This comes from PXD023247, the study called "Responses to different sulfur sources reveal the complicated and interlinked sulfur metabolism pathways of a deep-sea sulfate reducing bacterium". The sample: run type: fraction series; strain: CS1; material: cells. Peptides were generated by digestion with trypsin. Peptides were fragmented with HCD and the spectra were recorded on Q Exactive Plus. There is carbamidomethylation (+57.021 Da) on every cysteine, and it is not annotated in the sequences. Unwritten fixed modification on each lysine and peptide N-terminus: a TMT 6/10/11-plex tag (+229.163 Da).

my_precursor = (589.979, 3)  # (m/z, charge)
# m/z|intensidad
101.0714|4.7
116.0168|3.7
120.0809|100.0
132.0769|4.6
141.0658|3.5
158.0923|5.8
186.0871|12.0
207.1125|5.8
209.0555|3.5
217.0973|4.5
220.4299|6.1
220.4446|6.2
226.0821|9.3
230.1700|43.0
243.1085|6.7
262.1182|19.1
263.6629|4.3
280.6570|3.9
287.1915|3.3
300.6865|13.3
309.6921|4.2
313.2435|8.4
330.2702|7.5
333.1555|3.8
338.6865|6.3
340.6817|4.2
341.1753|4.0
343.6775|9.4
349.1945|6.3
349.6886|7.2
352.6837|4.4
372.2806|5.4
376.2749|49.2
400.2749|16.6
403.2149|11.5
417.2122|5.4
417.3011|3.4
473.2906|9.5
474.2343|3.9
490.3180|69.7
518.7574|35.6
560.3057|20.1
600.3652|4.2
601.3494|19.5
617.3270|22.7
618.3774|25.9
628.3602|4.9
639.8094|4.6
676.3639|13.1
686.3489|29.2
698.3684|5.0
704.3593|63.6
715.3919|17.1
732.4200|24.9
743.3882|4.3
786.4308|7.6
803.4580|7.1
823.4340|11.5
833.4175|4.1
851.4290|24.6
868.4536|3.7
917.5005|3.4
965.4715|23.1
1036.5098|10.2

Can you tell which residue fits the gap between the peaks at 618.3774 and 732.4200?
For a gap of 114.0426, the match is asparagine (N), with residue mass 114.0429.

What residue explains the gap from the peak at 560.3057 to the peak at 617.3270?
That is a gap of 57.0213, so it matches glycine (G) (residue mass 57.0215).

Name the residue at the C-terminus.
Lysine (K)

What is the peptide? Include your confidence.
#1 GLCGSFNANQNK (secure)

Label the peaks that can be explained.
F immonium = 120.08, y2 = 490.32, b5 = 704.36, y1 = 376.27, intact tag = 230.17, b5-H2O = 686.35, y3 = 618.38, y4 = 732.42, b6 = 851.43, b7 = 965.47, b4 = 617.33, b3 = 560.31, y3-NH3 = 601.35, internal FN = 262.12, y4-NH3 = 715.39, b2 = 400.27, a5 = 676.36, internal NA = 186.09, a6 = 823.43, b8 = 1036.51, y2-NH3 = 473.29, y5-NH3 = 786.43, y5 = 803.46, internal NQ = 243.11, internal NA-CO = 158.09, a2 = 372.28, Q immonium = 101.07, y3 2+ = 309.69, y3-H2O = 600.37, b6-H2O = 833.42, internal FNA = 333.16, y6 = 917.50, b1 = 287.19